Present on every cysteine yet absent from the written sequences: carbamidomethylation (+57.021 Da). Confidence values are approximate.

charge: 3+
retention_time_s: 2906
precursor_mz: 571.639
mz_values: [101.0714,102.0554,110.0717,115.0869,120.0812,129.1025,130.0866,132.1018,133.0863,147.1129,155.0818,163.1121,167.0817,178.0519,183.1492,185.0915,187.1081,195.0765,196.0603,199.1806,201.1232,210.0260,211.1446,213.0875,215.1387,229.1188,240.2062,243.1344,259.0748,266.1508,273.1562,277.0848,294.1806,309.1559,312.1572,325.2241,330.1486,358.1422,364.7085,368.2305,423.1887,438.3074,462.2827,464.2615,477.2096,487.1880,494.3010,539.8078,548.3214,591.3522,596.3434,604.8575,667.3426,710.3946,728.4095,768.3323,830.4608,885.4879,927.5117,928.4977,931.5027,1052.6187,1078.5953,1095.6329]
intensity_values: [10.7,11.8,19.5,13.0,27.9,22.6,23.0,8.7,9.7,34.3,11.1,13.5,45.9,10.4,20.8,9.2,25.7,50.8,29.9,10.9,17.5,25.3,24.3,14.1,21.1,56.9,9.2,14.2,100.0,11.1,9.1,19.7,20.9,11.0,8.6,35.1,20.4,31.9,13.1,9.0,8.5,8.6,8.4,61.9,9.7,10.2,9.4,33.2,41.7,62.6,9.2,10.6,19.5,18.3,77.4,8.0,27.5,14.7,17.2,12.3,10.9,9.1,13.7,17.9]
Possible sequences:
#1 EM(+15.99)VELPLR(+0.98)HPSLFK (90%)
Mods: oxidation on M2 and citrullination on R8; Chemical formula: C78H125N19O22S; Share of listed intensity explained: 63%; Observed mass: 1711.895 Da
Peak labels: b2-H2O = 259.0748; y6 = 728.4095; y5 = 591.3522; internal VE = 229.1188; internal PS-H2O = 167.0817; y9++ = 548.3214; y1 = 147.1129; y9-NH3++ = 539.8078; b3-H2O = 358.1422; imm(F) = 120.0812; internal LP = 211.1446; y1-NH3 = 130.0866; y1-H2O = 129.1025; internal EL-CO = 215.1387; y2 = 294.1806; internal LP-CO = 183.1492; b2 = 277.0848; imm(H) = 110.0717; y6-H2O = 710.3946; y9 = 1095.6329; internal SL = 201.1232; y7 = 885.4879; internal EL = 243.1344; b2-CH4SO = 213.0875; y9-NH3 = 1078.5953; y6++ = 364.7085; a1 = 102.0554; y10++ = 604.8575; b4-H2O = 487.1880; y4 = 494.3010; y10-NH3++ = 596.3434; internal PS = 185.0915; internal PLR(+0.98) = 368.2305; b3-CH4SO = 312.1572

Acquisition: The digesting enzyme was trypsin. Recorded with HCD fragmentation (instrument: Q Exactive).